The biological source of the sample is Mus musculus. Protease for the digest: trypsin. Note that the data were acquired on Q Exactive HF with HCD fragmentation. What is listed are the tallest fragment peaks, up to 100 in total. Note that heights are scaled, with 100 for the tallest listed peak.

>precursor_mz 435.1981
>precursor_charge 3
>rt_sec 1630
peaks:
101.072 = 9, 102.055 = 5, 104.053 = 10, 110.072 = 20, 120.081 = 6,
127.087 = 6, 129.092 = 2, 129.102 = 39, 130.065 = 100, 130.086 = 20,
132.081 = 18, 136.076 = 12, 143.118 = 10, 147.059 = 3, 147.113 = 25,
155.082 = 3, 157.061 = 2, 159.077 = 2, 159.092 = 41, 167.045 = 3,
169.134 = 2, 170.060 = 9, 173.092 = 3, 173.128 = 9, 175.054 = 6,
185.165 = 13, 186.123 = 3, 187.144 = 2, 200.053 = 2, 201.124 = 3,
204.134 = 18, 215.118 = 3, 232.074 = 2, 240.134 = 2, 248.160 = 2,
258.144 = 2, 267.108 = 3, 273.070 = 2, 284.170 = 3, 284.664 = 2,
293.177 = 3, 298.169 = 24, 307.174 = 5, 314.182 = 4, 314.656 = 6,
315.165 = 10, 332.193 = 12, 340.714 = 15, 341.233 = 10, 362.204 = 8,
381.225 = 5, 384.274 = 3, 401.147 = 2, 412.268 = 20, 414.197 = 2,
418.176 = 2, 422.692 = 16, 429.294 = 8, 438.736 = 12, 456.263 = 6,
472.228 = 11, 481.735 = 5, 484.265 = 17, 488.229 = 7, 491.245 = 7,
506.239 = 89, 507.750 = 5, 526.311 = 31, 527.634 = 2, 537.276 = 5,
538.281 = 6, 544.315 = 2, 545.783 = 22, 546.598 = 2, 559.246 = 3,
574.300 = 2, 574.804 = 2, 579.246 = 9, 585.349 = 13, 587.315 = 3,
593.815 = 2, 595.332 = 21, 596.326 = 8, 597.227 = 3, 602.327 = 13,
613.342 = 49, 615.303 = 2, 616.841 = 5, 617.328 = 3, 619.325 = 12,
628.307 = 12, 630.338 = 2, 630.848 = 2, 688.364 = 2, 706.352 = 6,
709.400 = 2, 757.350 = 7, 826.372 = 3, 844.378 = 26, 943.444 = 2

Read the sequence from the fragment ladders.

The precursor at m/z 435.1981, charge 3+, has a neutral mass of 1302.572 Da.

Reading from the C-terminal end, the y series starts at water plus a proton (19.018):
y1 147.113: +128.095 = K
y2 248.160: +101.047 = T
y3 362.204: +114.044 = N
y4 491.245: +129.041 = E
y5 628.307: +137.062 = H
y6 757.350: +129.043 = E
y7 844.378: +87.028 = S
y8 943.444: +99.066 = V
Remainder from the last y ion to MH+: 360.14 = a gap (residues unknown)

So far the sequence reads <360.14>VSEHENTK, with masses in place of the unread parts.

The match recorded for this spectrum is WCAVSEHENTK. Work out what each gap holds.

- WCA: calculated 360.126, observed 360.14
Peptide mass: 1302.566 Da (calculated).

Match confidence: 0.99
Fragment ions: 159.092 [imm(W)] | 129.102 [y1-H2O+] | 844.378 [y7+] | 147.113 [y1+] | 130.086 [y1-NH3+] | 110.072 [imm(H)] | 422.692 [y7++] | 628.307 [y5+] | 472.228 [y8++] | 579.246 [b10++] | 362.204 [y3+] | 491.245 [y4+] | 757.350 [y6+] | 314.656 [y5++] | 102.055 [imm(E)] | 507.750 [y9++] | 559.246 [y10++] | 826.372 [y7-H2O+] | 173.092 [y3-NH3++] | 258.144 [internal-AVS] | 240.134 [internal-AVS-H2O] | 248.160 [y2+] | 943.444 [y8+]